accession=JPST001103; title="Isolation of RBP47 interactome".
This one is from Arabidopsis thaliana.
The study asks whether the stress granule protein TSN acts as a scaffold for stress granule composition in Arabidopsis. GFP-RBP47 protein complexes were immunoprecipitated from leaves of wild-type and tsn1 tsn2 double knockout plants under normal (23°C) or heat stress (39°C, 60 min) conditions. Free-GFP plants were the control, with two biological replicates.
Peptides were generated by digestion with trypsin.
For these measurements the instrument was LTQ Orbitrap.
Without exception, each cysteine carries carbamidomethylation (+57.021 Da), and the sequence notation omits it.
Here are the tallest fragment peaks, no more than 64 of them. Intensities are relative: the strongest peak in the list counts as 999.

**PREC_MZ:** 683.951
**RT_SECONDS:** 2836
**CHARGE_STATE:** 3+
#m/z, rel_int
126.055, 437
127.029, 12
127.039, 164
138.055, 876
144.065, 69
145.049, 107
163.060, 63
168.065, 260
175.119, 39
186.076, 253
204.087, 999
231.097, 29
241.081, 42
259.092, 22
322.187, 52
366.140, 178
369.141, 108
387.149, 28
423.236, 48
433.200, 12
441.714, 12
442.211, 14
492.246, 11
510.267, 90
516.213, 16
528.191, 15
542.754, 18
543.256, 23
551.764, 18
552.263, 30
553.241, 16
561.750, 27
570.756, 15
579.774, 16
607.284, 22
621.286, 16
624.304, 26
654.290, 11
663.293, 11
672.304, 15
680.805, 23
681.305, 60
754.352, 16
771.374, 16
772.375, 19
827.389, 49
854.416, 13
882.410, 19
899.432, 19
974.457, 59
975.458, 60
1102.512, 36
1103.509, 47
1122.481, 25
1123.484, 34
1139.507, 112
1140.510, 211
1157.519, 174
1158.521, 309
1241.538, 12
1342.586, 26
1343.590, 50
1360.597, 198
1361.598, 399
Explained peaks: 175.119 = y_1+ | 322.187 = y_2+ | 423.236 = y_3+ | 510.267 = y_4+ | 624.304 = y_5+ | 771.374 = y_6+ | 899.432 = y_7+ | 259.092 = b_2+ | 387.149 = b_3+ | 607.284 = y_5-NH3+ | 754.352 = y_6-NH3+ | 882.410 = y_7-NH3+ | 441.714 = y_7-NH3++ | 241.081 = b_2-H2O+ | 369.141 = b_3-H2O+ | 516.213 = b_4-H2O+ | 231.097 = a_2+ | 138.055 = HexNAc fragment | 144.065 = HexNAc fragment | 168.065 = HexNAc-2H2O | 186.076 = HexNAc-H2O | 204.087 = HexNAc | 366.140 = HexHexNAc | 528.191 = Hex2HexNAc | 680.805 = Y1++ | 1157.519 = Y0+ | 1360.597 = Y1+
Call: EEQFN(+892.32)STFR
How sure: 0.90
Mods: an N-glycan of composition HexNAc2Hex3 on N5
Elemental formula: C84H128N16O43
Theoretical neutral mass: 2048.8321 Da
Explained intensity: 59%
Precursor neutral mass: 2048.831 Da